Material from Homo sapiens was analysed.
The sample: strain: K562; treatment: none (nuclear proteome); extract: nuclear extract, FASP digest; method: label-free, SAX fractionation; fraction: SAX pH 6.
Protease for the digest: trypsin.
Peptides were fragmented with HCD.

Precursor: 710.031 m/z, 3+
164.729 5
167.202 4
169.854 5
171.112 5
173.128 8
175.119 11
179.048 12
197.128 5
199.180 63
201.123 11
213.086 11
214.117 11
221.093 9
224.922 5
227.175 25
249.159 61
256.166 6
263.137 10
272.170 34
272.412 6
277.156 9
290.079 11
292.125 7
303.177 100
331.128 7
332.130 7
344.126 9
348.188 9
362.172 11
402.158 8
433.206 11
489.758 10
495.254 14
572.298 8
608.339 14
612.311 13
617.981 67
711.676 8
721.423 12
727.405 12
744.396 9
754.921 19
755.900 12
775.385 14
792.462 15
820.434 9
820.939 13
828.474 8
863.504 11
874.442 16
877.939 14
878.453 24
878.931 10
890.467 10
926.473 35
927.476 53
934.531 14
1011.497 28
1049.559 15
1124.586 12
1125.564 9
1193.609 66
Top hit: LYPN[Deamidated]MTAVLLHNTQLDQR [high]
Mods: deamidation on N4
Monoisotopic mass: 2127.0783 Da
Explained intensity: 38%
Cleavages seen: 9 of 17
Precursor neutral mass: 2127.071 Da
Order not fixed by the main ion series: L1-Y2, T6-L9, N12-D16
Marked peaks:
| m/z | ion |
|---|---|
| 175.119 | y1 |
| 249.159 | a2 |
| 277.156 | b2 |
| 303.177 | y2 |
| 344.126 | int. PN[Deamidated]M |
| 617.981 | y16(3+) |
| 754.921 | y13(2+) |
| 820.434 | y14(2+) |
| 820.939 | y14(2+) iso1 |
| 874.442 | y7 |
| 877.939 | y15(2+) |
| 926.473 | y16(2+) |
| 1011.497 | y8 |
| 1124.586 | y9 |